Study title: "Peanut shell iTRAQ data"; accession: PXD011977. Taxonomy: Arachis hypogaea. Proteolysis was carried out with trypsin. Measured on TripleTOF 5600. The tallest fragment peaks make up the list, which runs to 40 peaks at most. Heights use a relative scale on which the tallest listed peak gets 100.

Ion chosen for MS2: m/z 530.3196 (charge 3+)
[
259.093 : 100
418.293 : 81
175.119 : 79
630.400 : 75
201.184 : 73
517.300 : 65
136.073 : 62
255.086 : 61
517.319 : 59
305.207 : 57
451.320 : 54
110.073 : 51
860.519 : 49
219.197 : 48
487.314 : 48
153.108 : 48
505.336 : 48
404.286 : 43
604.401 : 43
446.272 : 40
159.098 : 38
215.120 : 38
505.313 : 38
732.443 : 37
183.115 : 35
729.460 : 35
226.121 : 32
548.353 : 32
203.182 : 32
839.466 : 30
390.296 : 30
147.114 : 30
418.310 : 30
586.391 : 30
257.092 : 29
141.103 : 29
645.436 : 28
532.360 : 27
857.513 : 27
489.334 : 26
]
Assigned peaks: 175.119 [y1] | 390.296 [a1] | 418.293 [b1] | 446.272 [y4] | 487.314 [b2-H2O] | 505.336 [b2] | 517.300 [y5] | 586.391 [b3-H2O] | 604.401 [b3] | 630.400 [y6] | 729.460 [y7] | 732.443 [b4] | 857.513 [y8] | 860.519 [b5]
Possible sequences:
  (itraq8)-LSVQQVIATAVR: 99%
PTMs: an iTRAQ 8-plex tag on the N-terminus | Calculated mass: 1587.9615 Da | Backbone bonds with an ion: 9 of 11